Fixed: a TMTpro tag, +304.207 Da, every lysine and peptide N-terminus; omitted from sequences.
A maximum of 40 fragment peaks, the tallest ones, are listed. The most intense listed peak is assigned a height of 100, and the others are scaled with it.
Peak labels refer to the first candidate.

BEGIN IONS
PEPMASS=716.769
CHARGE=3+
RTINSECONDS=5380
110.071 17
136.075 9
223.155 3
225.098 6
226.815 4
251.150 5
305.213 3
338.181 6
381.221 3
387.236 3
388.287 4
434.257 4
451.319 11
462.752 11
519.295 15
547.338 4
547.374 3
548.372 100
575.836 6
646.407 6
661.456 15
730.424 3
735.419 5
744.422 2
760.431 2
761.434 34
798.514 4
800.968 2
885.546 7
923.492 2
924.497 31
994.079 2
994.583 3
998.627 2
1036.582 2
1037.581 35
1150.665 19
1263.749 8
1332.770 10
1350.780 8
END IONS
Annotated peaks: 110.07 [imm(H)]; 136.08 [imm(Y)]; 223.16 [int(HL-28)]; 225.10 [int(SH)]; 251.15 [int(HL)]; 305.21 [intact tag]; 338.18 [int(LSH)]; 434.26 [b1]; 451.32 [y1]; 547.34 [b2]; 548.37 [y2]; 646.41 [b3]; 661.46 [y3]; 735.42 [b10-18(2+)]; 744.42 [b10(2+)]; 761.43 [b4]; 798.51 [y4]; 800.97 [b11(2+)]; 885.55 [y5]; 924.50 [b5]; 998.63 [y6]; 1037.58 [b6]; 1150.67 [b7]; 1263.75 [b8]; 1332.77 [b9-18]; 1350.78 [b9]
Sequences that fit:
* EIVDYLLLSHLPK (0.99)
Calculated monoisotopic mass: 2147.2851 Da
Cleavages seen: 12 of 12
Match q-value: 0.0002
Measured neutral mass: 2147.285 Da
Residues whose order the peaks leave open: none

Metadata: Enzymatic digestion was performed using trypsin. Measurements were performed with Orbitrap Fusion Lumos as the instrument.